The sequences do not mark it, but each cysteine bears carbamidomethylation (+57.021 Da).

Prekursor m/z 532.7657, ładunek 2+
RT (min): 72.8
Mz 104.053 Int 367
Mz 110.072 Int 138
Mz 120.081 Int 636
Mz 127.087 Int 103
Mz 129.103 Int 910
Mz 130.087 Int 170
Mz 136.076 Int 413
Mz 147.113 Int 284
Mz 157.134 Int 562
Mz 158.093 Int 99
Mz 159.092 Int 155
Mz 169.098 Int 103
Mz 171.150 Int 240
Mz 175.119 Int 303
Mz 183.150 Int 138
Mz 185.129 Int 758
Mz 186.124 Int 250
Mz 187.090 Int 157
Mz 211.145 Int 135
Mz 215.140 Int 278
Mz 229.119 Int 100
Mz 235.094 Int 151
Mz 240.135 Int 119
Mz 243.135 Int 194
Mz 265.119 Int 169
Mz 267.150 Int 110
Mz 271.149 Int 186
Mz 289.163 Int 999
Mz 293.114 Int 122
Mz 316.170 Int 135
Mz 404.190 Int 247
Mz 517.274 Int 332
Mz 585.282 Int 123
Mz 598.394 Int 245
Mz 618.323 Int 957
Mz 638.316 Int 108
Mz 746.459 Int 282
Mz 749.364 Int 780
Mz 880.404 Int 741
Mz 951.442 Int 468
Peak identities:
* 175.119 = y1
* 289.163 = y3
* 404.190 = y4
* 517.274 = y5
* 618.323 = y6
* 749.364 = y7
* 880.404 = y8
* 951.442 = y9
* 185.129 = b2
* 316.170 = b3
* 158.093 = y1-NH3
* 157.134 = a2
* 215.140 = internal TL
* 229.119 = internal LD
* 104.053 = immonium M
Candidates:
  IAMMTLDGGR	0.99
Modified residues: none | Formula: C43H77N13O14S2 | Calculated mass: 1063.5154 Da | Error: +1.3 ppm | Explained intensity: 56% | Bond coverage: 8 of 9 | Protein match: Acyl-CoA dehydrogenase, C-terminal domain protein (bcd2, D5RDU9) | Species: Fusobacterium nucleatum | Residues the ladder does not order: none

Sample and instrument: This one is from Fusobacterium nucleatum subsp. nucleatum ATCC 23726. Sample details: strain: ATCC 23726; material: cells; genome: NZ_CP028109.1. The proteins had been digested by trypsin. These are HCD spectra acquired on Orbitrap Fusion.